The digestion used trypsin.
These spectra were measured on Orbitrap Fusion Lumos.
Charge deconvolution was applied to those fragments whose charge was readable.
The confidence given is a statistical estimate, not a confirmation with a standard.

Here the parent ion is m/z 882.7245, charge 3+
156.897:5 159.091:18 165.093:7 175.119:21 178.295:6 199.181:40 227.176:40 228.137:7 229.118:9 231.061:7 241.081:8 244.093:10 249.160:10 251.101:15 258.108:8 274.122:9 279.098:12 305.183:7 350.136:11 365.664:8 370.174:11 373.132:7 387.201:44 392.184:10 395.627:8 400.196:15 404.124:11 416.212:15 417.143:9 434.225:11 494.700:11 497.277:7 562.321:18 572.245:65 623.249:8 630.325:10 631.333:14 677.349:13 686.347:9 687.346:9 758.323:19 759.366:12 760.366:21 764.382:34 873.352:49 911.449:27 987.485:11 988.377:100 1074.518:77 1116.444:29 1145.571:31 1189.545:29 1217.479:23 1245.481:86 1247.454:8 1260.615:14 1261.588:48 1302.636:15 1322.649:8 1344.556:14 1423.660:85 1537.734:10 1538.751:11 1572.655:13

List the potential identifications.
GRADGDWDDQEVLDYFSDKESAK
Confidence in the match: confident

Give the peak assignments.
y3 305.183
y4 434.225
y5 562.321
y6 677.349
y7 764.382
y8 911.449
y9 1074.518
y10 1189.545
y11 1302.636
b4 400.196
b6 572.245
b7 758.323
b8 873.352
b9 988.377
b9^2+ 494.700
b10 1116.444
b11 1245.481
b11^2+ 623.249
b12 1344.556
b14 1572.655
y4-H2O 416.212
a11 1217.479
internal-EV 229.118
internal-DD 231.061
internal-DQ 244.093
internal-QE 258.108
internal-DY 279.098
internal-FSD 350.136
internal-LDY 392.184
internal-DWD 417.143
immonium W 159.091

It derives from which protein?
Bcl-2-associated transcription factor 1 (Bclaf1, Q8K019, Mus musculus), residues 367 to 389.